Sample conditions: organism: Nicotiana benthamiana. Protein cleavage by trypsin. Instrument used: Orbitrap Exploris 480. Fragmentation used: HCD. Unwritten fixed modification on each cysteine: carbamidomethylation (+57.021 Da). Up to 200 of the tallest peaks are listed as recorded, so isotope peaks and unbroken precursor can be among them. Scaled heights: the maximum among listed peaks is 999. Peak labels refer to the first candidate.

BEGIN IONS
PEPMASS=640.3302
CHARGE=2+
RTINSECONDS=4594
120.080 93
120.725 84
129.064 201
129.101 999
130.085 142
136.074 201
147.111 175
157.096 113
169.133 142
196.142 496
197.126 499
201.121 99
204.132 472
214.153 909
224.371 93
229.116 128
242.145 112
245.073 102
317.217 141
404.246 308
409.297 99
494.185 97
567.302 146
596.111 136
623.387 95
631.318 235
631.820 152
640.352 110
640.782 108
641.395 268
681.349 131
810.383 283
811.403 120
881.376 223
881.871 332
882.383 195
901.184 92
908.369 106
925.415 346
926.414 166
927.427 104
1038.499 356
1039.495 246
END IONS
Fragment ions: y1-H2O 129.10, y1-NH3 130.09, immonium Y 136.07, y1 147.11, internal-SL 201.12, y2 204.13, a2 214.15, internal-LD 229.12, b2 242.15, internal-DE 245.07, y3 317.22, y4 404.25, internal-ENYS 494.19, y5 567.30, prec-H2O++ 631.32, prec-H2O++ isotope 631.82, y6 681.35, y7 810.38, y8 925.42, y8 isotope 926.41, y9 1038.50, y9 isotope 1039.50
Proposed peptide: QILDENYSLGK, probability 99%
PTMs: none | Precursor error: +0.2 ppm | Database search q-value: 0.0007 | Observed mass: 1278.646 Da | Order not fixed by the main ion series: Q1-I2